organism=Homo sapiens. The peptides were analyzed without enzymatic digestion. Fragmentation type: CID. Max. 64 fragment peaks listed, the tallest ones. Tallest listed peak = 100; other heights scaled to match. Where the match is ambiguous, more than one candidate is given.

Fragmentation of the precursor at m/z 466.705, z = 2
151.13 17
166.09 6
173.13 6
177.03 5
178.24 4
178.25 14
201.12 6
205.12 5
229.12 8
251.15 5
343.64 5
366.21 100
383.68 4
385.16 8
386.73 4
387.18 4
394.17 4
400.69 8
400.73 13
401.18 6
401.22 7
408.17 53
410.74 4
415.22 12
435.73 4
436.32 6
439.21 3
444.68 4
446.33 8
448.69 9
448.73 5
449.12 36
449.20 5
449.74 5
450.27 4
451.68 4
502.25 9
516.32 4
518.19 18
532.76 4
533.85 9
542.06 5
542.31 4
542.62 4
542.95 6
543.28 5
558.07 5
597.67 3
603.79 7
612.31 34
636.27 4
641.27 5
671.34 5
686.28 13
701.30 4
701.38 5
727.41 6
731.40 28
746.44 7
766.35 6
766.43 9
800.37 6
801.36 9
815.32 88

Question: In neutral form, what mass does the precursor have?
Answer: Neutral mass: 931.395 Da; formula: (m/z − 1.00728) × 2.

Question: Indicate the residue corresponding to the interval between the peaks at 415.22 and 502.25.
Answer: The separation is 87.03, consistent with serine (S) at residue mass 87.03.

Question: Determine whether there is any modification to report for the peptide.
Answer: Yes. Present: oxidation on M2.

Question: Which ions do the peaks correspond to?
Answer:
| m/z | ion |
|---|---|
| 415.22 | y4 |
| 502.25 | y5 +S |
| 518.19 | b5 |
| 686.28 | b7 +PA |
| 815.32 | b8 +E |
| 229.12 | y2-H2O |

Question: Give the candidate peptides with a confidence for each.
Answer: AM[Oxidation]PDSPAEV
Conf.: confident, 99%
Other candidates: none

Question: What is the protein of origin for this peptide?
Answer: Protein CBFA2T3 (CBFA2T3, O75081), residues 61 to 69.

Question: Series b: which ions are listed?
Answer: b5, b7 and b8.

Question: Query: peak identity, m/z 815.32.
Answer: That's b8 at m/z 815.32, in other words the first 8 residues (AMPDSPAE), charge 1+.

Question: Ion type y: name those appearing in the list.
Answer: y4 and y5.